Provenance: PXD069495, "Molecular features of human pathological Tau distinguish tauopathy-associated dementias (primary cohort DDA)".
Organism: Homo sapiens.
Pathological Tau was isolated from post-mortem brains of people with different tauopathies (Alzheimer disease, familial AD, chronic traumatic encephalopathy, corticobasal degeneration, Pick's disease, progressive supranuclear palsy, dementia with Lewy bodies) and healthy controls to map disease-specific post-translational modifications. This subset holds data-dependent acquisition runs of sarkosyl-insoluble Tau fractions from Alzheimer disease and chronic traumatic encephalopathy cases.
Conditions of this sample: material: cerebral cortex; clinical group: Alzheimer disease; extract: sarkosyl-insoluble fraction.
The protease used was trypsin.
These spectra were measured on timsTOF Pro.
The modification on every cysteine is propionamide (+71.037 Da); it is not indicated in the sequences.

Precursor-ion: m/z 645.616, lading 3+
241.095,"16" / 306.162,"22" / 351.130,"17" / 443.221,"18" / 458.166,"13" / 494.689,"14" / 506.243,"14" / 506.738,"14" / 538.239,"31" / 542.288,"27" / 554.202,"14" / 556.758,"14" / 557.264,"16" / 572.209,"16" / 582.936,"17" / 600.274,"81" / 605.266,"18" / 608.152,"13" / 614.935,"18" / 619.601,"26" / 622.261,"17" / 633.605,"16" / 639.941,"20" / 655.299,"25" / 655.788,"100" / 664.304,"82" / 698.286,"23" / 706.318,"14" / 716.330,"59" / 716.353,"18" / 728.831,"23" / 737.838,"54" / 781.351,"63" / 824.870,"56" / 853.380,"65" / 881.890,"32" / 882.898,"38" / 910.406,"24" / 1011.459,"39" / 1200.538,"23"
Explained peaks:
y2 +MR: 306.162
y3 +H: 443.221
y4 +V: 542.288
y5 +C: 716.330
y6 +H: 853.380
y7 +G: 910.406
y8 +T: 1011.459
y8^2+: 506.243
y9^2+ +T: 556.758
y10^2+ +S: 600.274
y11^2+ +Q: 664.304
y12^2+ +F: 737.838
y13^2+ +S: 781.351
y14^2+ +S: 824.870
y16^2+ +GG: 881.890
y11-18^2+: 655.299
y11-17^2+: 655.788
y12-18^2+: 728.831
prec-17^3+: 639.941
y9^2+ 13C: 557.264
Putative peptide: GDGGSSFQSTTGHCVHMR [high, 99%]
Monoisotopic mass: 1933.8159 Da; Share of listed intensity explained: 69%; Cleavages seen: 14 of 17; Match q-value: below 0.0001; Protein match: Heterogeneous nuclear ribonucleoprotein H2 (HNRNPH2, P55795); Neutral mass: 1933.826 Da; Cleavage: one end was not made by the enzyme; Order not shown by the fragments: G1-D2, M17-R18